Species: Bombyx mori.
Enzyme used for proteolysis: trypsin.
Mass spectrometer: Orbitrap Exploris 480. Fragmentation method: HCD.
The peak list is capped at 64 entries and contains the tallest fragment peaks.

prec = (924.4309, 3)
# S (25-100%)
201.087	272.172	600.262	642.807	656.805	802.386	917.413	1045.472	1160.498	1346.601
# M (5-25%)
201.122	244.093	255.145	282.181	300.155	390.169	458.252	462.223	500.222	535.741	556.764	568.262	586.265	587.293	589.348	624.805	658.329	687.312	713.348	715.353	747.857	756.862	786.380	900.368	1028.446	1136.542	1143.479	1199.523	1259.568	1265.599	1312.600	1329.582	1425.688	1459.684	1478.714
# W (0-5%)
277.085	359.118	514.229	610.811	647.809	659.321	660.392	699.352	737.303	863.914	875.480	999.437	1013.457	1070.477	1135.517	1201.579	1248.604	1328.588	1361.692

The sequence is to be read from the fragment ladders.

Taking the precursor at m/z 924.4309 with its charge of 3+, we get a neutral mass of 2770.271 Da.

The y series is read from the C-terminus and starts from water plus a proton (19.018):
y2 272.172: +253.154 = a gap consistent with P + R
y3 458.252: +186.080 = W
y4 587.293: +129.041 = E
y5 658.329: +71.036 = A
y6 715.353: +57.024 = G
y7 802.386: +87.033 = S
y8 917.413: +115.027 = D
y9 1045.472: +128.059 = Q
y10 1160.498: +115.026 = D
y11 1259.568: +99.070 = V
y12 1346.601: +87.033 = S
y13 1459.684: +113.083 = L/I
Spacing between the final y ion and MH+: 1311.59 = an unread stretch

b ions, from the N-terminus, starting at a proton (1.007):
b2 201.087: +200.080 = a gap consistent with A + E
b3 300.155: +99.068 = V
b ion 687.312: +387.157 = an unread stretch
b ion 786.380: +99.068 = V
b ion 1070.477: +284.097 = a gap consistent with H + M(+15.99)
b ion 1199.523: +129.046 = E
b ion 1312.600: +113.077 = L/I
b ion 1425.688: +113.088 = L/I

What the steps support is <200.080>V<387.157>V<284.097>ELLSVDQDSGAEW<253.154>; they leave the rest open. Mass does not tell L from I, so L stands for either.

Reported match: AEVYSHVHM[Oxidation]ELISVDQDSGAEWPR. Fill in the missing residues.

Gap 200.080 -> AE (200.080)
Gap 387.157 -> YSH (387.154)
Gap 284.097 -> HM[Oxidation] (284.094)
Gap 253.154 -> PR (253.154)
Calculated mass 2770.266 Da; observed 2770.271 Da.

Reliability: very strong, 99%
Fragment annotation: 201.09 [b2]; 244.09 [int(DQ)]; 255.15 [y2-17]; 272.17 [y2]; 277.09 [int(M[Oxidation]E)]; 300.16 [b3]; 359.12 [int(DQD)]; 390.17 [int(M[Oxidation]EL)]; 458.25 [y3]; 462.22 [b8^2+]; 514.23 [y9-18^2+]; 535.74 [b9^2+]; 587.29 [y4]; 600.26 [b10^2+]; 656.81 [b11^2+]; 658.33 [y5]; 687.31 [b6]; 713.35 [b12^2+]; 715.35 [y6]; 747.86 [b13-18^2+]; 756.86 [b13^2+]; 786.38 [b7]; 802.39 [y7]; 863.91 [b15^2+]; 917.41 [y8]; 1028.45 [y9-17]; 1045.47 [y9]; 1070.48 [b9]; 1135.52 [b10-64]; 1143.48 [y10-17]; 1160.50 [y10]; 1199.52 [b10]; 1248.60 [b11-64]; 1259.57 [y11]; 1312.60 [b11]; 1328.59 [y12-18]; 1329.58 [y12-17]; 1346.60 [y12]; 1361.69 [b12-64]; 1425.69 [b12]; 1459.68 [y13]
Likely also present: ISVAGGVENM[Oxidation]SQAPFAVR, charge 2, m/z 924.97; its peaks: 201.12 [b2]; 589.35 [y5]; 875.48 [y8]; 1265.60 [y11]; 1478.71 [y14]